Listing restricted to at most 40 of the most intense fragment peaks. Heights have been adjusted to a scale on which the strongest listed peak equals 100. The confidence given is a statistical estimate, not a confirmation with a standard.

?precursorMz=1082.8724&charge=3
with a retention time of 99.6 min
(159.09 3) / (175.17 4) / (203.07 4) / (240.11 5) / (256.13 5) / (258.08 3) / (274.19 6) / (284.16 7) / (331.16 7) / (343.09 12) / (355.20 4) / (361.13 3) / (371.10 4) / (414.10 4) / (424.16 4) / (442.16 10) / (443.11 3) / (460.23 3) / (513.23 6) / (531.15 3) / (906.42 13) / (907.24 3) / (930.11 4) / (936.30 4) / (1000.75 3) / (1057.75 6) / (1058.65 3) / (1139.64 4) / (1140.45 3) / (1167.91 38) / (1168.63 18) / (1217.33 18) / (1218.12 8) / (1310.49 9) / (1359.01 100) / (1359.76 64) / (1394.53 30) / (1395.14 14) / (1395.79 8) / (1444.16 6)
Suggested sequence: SDASVAPWVGYNEEETIQQQILALSADRR
Chance of being right: 0.90
Also possible: -
Elemental formula: C140H220N40O49
Calculated mass: 3245.5953 Da
Mass error: +0.0 ppm
Cleavages seen: 12 of 28
Observed mass: 3245.595 Da
Ions assigned:
  159.09 Imm-W
  203.07 b2+
  256.13 b3-H2O+
  274.19 b3+
  331.16 y2+
  343.09 b4-H2O+
  361.13 b4+
  442.16 b5-H2O+
  443.11 b5-H2O+ isotope
  460.23 b5+
  513.23 b6-H2O+
  531.15 b6+
  906.42 y23+++
  930.11 y24+++
  936.30 y16++
  1000.75 y17++
  1057.75 y18++
  1167.91 y20++
  1217.33 y21++
  1310.49 y22++
  1359.01 y23++
  1394.53 y24++

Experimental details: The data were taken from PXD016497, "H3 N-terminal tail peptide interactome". This one is from Xenopus laevis. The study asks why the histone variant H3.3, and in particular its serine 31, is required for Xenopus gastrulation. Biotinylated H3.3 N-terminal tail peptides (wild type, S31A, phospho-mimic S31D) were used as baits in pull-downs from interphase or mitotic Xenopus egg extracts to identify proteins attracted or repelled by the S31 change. The proteins were cleaved with trypsin. Fragment spectra were generated by HCD and measured on Orbitrap Fusion. Fragments were measured at unit resolution, so match them within 0.5 m/z.